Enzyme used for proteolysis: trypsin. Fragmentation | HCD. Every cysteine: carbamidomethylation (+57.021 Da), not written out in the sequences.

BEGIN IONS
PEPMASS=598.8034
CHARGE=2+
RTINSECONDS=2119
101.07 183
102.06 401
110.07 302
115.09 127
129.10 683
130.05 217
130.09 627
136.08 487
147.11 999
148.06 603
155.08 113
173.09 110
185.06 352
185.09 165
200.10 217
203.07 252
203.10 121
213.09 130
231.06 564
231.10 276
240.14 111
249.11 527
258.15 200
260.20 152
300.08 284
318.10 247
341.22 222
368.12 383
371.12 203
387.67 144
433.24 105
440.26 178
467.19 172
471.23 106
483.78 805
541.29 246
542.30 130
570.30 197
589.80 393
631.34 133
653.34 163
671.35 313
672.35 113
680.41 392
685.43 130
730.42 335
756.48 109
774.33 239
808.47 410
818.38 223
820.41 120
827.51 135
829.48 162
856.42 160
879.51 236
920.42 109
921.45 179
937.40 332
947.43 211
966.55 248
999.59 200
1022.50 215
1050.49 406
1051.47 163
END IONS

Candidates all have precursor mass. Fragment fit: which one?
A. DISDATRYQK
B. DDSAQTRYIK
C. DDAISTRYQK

It's B: DDSAQTRYIK. The number of matched b and y ions is 3 for A, 15 for B and 6 for C.

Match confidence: 0.99
Identified fragments:
ion	m/z
immonium Q	101.07
y(1)-H2O	129.10
y(1)-NH3	130.09
immonium Y	136.08
y(1)	147.11
AQ internal	200.10
a(2)	203.07
b(2)	231.06
y(2)	260.20
b(3)-H2O	300.08
b(3)	318.10
b(4)-H2O	371.12
b(7) 2+	387.67
y(7) 2+	440.26
y(8) 2+	483.78
y(9) 2+	541.29
prec-H2O 2+	589.80
y(5)	680.41
b(7)	774.33
y(6)	808.47
y(7)	879.51
b(8)	937.40
y(8)	966.55
a(9)	1022.50
b(9)	1050.49